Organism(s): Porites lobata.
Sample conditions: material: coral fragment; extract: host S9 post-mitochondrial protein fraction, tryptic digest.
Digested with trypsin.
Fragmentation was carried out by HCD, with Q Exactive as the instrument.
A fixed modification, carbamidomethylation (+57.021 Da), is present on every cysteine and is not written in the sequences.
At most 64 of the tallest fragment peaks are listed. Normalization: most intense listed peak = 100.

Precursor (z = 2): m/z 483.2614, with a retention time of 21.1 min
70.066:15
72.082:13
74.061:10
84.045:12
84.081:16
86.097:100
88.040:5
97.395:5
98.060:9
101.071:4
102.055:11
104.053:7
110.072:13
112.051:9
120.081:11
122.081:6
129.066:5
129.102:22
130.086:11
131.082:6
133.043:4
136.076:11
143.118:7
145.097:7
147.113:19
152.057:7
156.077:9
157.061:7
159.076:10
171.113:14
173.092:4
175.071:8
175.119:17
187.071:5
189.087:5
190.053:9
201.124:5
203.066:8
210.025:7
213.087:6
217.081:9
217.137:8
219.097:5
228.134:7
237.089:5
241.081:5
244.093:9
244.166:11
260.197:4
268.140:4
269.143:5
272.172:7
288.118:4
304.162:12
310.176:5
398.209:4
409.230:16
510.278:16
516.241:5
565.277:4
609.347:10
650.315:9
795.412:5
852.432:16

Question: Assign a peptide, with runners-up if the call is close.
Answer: IGGEVTPHR (99%)

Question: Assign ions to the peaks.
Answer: imm(P) = 70.066; imm(V) = 72.082; imm(T) = 74.061; imm(E-H2O) = 84.045; imm(L/I) = 86.097; imm(E) = 102.055; imm(H) = 110.072; a_2 = 143.118; b_2 = 171.113; y_1 = 175.119; b_3 = 228.134; int. GGE = 244.093; y_7^2+ = 398.209; y_3 = 409.230; y_4 = 510.278; y_5 = 609.347; y_7 = 795.412; y_8 = 852.432